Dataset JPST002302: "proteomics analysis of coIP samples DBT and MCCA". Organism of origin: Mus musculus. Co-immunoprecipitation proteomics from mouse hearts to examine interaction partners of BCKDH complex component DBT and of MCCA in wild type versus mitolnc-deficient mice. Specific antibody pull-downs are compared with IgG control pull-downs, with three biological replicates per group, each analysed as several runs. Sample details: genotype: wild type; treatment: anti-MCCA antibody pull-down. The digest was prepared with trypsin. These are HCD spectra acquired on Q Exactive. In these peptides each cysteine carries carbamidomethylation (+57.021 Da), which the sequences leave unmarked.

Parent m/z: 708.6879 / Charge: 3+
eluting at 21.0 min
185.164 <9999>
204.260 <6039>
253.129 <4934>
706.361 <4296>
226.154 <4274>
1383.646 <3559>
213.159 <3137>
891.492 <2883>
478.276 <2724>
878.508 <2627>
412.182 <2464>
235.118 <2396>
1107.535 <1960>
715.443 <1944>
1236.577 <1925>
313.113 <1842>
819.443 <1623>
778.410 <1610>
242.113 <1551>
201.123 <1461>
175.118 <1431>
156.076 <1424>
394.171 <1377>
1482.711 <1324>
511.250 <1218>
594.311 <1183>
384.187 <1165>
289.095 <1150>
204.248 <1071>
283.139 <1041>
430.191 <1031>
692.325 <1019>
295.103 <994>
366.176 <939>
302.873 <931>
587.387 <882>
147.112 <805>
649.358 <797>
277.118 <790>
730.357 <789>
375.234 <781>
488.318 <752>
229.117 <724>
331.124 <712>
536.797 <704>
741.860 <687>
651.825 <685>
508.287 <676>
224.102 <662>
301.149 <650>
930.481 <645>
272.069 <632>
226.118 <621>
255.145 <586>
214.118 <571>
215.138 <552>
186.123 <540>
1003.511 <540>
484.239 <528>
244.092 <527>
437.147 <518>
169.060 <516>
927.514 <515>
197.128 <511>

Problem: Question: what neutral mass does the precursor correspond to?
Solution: 2123.042 Da, from (m/z − 1.00728) × 3.

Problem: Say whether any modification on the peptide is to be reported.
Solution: No, nothing to report.

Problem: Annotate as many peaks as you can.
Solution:
156.076,y1
185.164,a2
213.159,b2
235.118,y2-H2O
244.092,internal-EGG
253.129,y2
301.149,internal-GGSV
331.124,internal-EGGS
437.147,internal-FEC
478.276,y4
692.325,y12²⁺
706.361,y7
741.860,y13²⁺
819.443,y8
930.481,y9-NH3
1107.535,y10
1236.577,y11
1383.646,y12
1482.711,y13

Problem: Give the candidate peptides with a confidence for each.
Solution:
  LVEGGSVVFECQIGGNPKPH (confidence 99%)

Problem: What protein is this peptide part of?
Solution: Titin (Ttn, A2ASS6), residues 1095 to 1114.

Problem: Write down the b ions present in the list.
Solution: b2.

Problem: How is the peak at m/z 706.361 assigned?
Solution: Peak m/z 706.361 -> y7: the last 7 residues (GGNPKPH), charge 1+.